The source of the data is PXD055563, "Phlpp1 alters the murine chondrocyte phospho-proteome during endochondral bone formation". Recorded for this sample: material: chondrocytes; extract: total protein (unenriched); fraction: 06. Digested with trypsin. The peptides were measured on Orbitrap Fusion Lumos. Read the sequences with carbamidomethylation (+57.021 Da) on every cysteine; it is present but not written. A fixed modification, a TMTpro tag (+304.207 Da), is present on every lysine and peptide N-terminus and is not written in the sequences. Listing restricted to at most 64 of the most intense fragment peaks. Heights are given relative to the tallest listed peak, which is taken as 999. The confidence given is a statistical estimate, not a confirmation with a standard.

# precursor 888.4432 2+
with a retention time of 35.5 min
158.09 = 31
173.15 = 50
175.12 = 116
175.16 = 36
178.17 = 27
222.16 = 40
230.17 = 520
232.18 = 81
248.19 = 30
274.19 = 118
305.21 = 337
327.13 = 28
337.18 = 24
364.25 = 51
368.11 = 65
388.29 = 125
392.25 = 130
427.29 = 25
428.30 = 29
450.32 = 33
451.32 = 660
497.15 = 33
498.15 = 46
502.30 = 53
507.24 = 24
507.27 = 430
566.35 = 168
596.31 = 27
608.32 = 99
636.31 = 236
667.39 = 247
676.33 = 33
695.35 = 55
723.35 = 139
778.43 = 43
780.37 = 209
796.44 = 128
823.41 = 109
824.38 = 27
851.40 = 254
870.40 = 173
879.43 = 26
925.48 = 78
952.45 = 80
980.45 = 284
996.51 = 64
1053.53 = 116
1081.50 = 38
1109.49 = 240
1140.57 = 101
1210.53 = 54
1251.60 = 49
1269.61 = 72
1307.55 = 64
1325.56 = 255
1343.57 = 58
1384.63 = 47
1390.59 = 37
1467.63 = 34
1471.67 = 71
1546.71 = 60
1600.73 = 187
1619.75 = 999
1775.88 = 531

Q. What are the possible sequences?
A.
  SDESGAEETDK (near certain)

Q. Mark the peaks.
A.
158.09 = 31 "none"
173.15 = 50 "none"
175.12 = 116 "none"
175.16 = 36 "none"
178.17 = 27 "none"
222.16 = 40 "none"
230.17 = 520 "none"
232.18 = 81 "none"
248.19 = 30 "none"
274.19 = 118 "none"
305.21 = 337 "cleaved tag"
327.13 = 28 "none"
337.18 = 24 "none"
364.25 = 51 "a1"
368.11 = 65 "none"
388.29 = 125 "none"
392.25 = 130 "b1"
427.29 = 25 "none"
428.30 = 29 "none"
450.32 = 33 "none"
451.32 = 660 "y1"
497.15 = 33 "none"
498.15 = 46 "none"
502.30 = 53 "none"
507.24 = 24 "none"
507.27 = 430 "b2"
566.35 = 168 "y2"
596.31 = 27 "none"
608.32 = 99 "a3"
636.31 = 236 "b3"
667.39 = 247 "y3"
676.33 = 33 "none"
695.35 = 55 "a4"
723.35 = 139 "b4"
778.43 = 43 "y4-18"
780.37 = 209 "b5"
796.44 = 128 "y4"
823.41 = 109 "a6"
824.38 = 27 "none"
851.40 = 254 "b6"
870.40 = 173 "none"
879.43 = 26 "precursor-18^2"
925.48 = 78 "y5"
952.45 = 80 "a7"
980.45 = 284 "b7"
996.51 = 64 "y6"
1053.53 = 116 "y7"
1081.50 = 38 "a8"
1109.49 = 240 "b8"
1140.57 = 101 "y8"
1210.53 = 54 "b9"
1251.60 = 49 "y9-18"
1269.61 = 72 "y9"
1307.55 = 64 "b10-18"
1325.56 = 255 "b10"
1343.57 = 58 "none"
1384.63 = 47 "y10"
1390.59 = 37 "none"
1467.63 = 34 "none"
1471.67 = 71 "none"
1546.71 = 60 "none"
1600.73 = 187 "none"
1619.75 = 999 "none"
1775.88 = 531 "precursor"

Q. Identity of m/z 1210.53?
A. Ion: b9. m/z: 1210.53. Corresponds to the first 9 residues (SDESGAEET), charge 1+.

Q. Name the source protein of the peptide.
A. THO complex subunit 2 (Thoc2, B1AZI6), residues 1219 to 1229.